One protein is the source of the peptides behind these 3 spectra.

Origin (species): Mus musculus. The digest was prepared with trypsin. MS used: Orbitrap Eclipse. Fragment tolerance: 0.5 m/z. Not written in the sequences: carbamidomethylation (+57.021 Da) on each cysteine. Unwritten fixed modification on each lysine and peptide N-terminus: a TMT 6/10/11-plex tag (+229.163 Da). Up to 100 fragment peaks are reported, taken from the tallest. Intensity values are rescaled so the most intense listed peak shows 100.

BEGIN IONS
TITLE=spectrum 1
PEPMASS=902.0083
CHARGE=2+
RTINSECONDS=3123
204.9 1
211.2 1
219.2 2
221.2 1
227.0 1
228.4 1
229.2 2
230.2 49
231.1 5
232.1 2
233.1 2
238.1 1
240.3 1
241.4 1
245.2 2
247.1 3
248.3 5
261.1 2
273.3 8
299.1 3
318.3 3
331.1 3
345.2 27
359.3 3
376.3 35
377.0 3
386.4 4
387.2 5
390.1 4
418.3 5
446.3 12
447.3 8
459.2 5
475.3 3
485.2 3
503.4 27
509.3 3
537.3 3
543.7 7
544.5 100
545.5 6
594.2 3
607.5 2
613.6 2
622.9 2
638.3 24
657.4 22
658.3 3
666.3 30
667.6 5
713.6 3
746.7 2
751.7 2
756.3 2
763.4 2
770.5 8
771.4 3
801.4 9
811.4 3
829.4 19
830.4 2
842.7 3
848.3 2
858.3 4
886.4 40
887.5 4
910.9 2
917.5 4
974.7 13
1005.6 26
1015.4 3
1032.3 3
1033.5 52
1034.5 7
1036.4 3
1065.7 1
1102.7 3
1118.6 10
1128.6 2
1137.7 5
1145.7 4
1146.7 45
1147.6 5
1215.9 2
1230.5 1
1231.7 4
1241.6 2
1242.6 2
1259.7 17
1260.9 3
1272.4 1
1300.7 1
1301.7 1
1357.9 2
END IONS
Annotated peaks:
376.3: y1+
447.3: y2+
544.5: y3+
657.4: y4+
770.5: y5+
974.7: y7+
1137.7: y8+
345.2: b1+
446.3: b2+
503.4: b3+
666.3: b4+
829.4: b5+
886.4: b6+
1033.5: b7+
1146.7: b8+
1259.7: b9+
359.3: y1-NH3+
485.2: b3-H2O+
811.4: b5-H2O+
1015.4: b7-H2O+
1241.6: b9-H2O+
418.3: a2+
475.3: a3+
638.3: a4+
801.4: a5+
1005.6: a7+
1118.6: a8+
1231.7: a9+
545.5: y3+ iso1
658.3: y4+ iso1
771.4: y5+ iso1
830.4: b5+ iso1
887.5: b6+ iso1
1034.5: b7+ iso1
1147.6: b8+ iso1
1242.6: b9-H2O+ iso1
Interpretation: DTGYYGFLLPAK
Match confidence: secure
Next best: none in contention

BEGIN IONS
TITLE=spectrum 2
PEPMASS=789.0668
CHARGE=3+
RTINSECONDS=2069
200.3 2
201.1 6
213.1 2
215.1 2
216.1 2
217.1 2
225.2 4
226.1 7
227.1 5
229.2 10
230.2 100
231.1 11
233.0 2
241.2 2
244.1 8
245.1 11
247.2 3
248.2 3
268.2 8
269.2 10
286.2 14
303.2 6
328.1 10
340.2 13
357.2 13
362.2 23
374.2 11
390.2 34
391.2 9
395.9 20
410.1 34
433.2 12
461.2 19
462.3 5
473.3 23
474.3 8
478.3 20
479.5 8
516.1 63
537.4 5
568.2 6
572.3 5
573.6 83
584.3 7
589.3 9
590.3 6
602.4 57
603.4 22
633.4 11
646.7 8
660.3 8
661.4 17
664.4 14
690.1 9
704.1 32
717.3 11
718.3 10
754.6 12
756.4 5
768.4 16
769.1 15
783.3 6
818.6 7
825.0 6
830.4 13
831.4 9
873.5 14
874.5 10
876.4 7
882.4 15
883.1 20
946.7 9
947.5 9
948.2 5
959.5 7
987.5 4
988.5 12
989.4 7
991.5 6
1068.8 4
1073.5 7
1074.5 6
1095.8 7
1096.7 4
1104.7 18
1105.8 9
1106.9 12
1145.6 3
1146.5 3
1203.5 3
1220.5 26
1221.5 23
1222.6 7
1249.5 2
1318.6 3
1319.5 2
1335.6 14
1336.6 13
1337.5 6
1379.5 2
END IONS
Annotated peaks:
303.2: y2+
374.2: y3+
473.3: y4+
602.4: y5+
717.3: y6+
830.4: y7+
959.5: y8+
1073.5: y9+
537.4: y9++
1220.5: y10+
1335.6: y11+
988.5: y15++
390.2: b1+
461.2: b2+
818.6: b3+
410.1: b3++
516.1: b5++
1145.6: b6+
573.6: b6++
704.1: b8++
768.4: b9++
825.0: b10++
882.4: b11++
286.2: y2-NH3+
357.2: y3-NH3+
584.3: y5-H2O+
1203.5: y10-NH3+
1318.6: y11-NH3+
873.5: b11-H2O++
987.5: b13-H2O++
362.2: a1+
433.2: a2+
391.2: b1+ iso1
462.3: b2+ iso1
474.3: y4+ iso1
603.4: y5+ iso1
831.4: y7+ iso1
1074.5: y9+ iso1
1146.5: b6+ iso1
1221.5: y10+ iso1
1319.5: y11-NH3+ iso1
1336.6: y11+ iso1
Interpretation: CAKPDDFNELDEVAQR
Match confidence: secure
Next best: none in contention

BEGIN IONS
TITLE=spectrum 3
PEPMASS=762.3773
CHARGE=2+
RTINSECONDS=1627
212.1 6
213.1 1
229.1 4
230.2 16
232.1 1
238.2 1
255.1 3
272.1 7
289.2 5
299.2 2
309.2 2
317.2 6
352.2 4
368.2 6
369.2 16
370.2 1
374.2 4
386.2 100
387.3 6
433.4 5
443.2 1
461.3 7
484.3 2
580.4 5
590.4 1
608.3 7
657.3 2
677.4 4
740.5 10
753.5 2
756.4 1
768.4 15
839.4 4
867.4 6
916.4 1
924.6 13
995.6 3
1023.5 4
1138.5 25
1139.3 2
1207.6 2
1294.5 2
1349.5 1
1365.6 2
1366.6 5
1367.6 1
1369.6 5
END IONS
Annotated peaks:
386.2: y3+
657.3: y6+
317.2: b1+
374.2: b2+
461.3: b3+
608.3: b4+
768.4: b5+
867.4: b6+
924.6: b7+
1023.5: b8+
1138.5: b9+
272.1: y2-NH3+
368.2: y3-H2O+
369.2: y3-NH3+
433.4: a3+
580.4: a4+
740.5: a5+
839.4: a6+
995.6: a8+
370.2: y3-NH3+ iso1
387.3: y3+ iso1
Interpretation: SGSFCVGVDPNR
Match confidence: secure
Next best: none in contention

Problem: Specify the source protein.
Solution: Carboxypeptidase A2 (Cpa2, Q504N0).

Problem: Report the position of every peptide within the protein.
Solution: SGSFCVGVDPNR (242-253), CAKPDDFNELDEVAQR (318-333), DTGYYGFLLPAK (381-392).

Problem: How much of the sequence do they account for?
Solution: Residues covered: 40; residues in the protein: 417; coverage: 10%.